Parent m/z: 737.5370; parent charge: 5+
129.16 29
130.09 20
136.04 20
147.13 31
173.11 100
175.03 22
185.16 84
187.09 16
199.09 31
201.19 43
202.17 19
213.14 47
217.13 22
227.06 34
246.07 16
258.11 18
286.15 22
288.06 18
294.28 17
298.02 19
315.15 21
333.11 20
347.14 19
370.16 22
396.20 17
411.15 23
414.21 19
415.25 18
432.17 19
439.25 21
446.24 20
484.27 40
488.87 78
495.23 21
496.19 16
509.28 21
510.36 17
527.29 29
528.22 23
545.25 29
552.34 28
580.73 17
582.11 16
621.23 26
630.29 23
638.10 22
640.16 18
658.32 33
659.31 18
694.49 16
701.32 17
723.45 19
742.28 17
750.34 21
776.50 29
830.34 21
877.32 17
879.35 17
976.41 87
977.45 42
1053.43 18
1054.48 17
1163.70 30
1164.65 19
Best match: not identified
Measured neutral mass: 3682.649 Da

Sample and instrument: Organism of origin: Mus musculus. MS instrument: Orbitrap Fusion Lumos. Fragment m/z values are accurate only to about 0.5.